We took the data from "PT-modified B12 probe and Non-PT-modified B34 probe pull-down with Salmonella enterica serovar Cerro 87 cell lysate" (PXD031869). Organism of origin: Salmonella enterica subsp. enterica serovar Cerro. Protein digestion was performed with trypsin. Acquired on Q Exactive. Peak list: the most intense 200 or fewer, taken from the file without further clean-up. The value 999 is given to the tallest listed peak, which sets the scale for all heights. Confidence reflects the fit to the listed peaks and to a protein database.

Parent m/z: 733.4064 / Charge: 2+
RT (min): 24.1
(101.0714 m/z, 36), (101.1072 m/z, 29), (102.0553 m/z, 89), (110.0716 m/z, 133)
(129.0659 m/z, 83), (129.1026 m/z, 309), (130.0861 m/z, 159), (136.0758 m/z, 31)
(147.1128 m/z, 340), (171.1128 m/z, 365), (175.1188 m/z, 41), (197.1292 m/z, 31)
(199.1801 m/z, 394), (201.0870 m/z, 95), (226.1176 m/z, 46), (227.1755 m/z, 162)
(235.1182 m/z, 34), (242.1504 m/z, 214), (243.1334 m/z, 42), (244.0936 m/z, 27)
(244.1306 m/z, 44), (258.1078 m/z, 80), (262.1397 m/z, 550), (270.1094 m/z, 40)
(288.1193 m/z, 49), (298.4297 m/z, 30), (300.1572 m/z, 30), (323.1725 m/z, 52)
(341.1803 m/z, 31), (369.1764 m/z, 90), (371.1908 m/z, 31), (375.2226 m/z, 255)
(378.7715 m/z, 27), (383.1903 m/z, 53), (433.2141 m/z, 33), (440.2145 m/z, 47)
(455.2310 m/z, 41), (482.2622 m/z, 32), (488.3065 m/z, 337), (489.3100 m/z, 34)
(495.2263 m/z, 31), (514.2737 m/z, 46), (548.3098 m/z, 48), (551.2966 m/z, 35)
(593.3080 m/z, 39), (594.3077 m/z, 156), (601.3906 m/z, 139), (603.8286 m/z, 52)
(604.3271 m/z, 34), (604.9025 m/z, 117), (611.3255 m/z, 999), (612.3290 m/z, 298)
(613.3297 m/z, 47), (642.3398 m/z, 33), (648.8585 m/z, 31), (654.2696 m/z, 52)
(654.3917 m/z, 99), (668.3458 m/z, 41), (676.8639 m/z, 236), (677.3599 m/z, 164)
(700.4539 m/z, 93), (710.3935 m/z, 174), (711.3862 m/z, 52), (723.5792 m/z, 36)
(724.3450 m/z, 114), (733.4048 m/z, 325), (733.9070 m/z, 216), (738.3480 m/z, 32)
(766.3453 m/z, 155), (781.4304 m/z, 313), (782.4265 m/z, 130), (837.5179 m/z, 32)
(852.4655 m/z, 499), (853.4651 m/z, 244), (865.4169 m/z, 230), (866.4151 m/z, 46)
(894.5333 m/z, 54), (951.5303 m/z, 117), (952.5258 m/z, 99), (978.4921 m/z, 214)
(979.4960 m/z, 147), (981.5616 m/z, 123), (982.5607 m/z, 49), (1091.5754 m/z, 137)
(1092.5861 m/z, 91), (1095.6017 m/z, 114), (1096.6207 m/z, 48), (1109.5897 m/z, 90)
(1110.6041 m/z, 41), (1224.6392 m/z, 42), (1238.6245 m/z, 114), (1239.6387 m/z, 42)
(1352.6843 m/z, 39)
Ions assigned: 147.1128 -> y1, 262.1397 -> y2, 375.2226 -> y3, 488.3065 -> y4, 601.3906 -> y5, 700.4539 -> y6, 837.5179 -> y7, 894.5333 -> y8, 981.5616 -> y9, 1095.6017 -> y10, 548.3098 -> y10++, 1224.6392 -> y11, 676.8639 -> y13++, 171.1128 -> b2, 242.1504 -> b3, 371.1908 -> b4, 766.3453 -> b8, 865.4169 -> b9, 433.2141 -> b9++, 978.4921 -> b10, 1091.5754 -> b11, 129.1026 -> y1-H2O, 130.0861 -> y1-NH3, 244.1306 -> y2-H2O, 603.8286 -> y11-H2O++, 668.3458 -> y13-NH3++, 738.3480 -> a8, 733.4048 -> prec++, 101.0714 -> int(GA-CO), 129.0659 -> int(GA), 201.0870 -> int(AE), 244.0936 -> int(EN), 258.1078 -> int(GAE), 101.1072 -> Imm-K, 102.0553 -> Imm-E, 110.0716 -> Imm-H, 489.3100 -> y4 isotope, 604.3271 -> y11-H2O++ isotope, 677.3599 -> y13++ isotope, 733.9070 -> prec++ isotope, 866.4151 -> b9 isotope, 979.4960 -> b10 isotope, 982.5607 -> y9 isotope, 1092.5861 -> b11 isotope
Top hit: IGAENSGHVILLDK
Estimated probability: 0.99
Mods: none | Molecular formula: C64H108N18O21 | Calculated mass: 1464.7936 Da | Mass error: +3.1 ppm | Intensity explained: 53% | Cleavages seen: 13 of 13 | Observed mass: 1464.798 Da
Another precursor seems to contribute: LIEGTVAAVPPQGGR (2+, m/z 732.91): 175.1188 -> y1, 227.1755 -> b2, 514.2737 -> y5, 611.3255 -> y6, 710.3935 -> y7, 781.4304 -> y8, 852.4655 -> y9, 951.5303 -> y10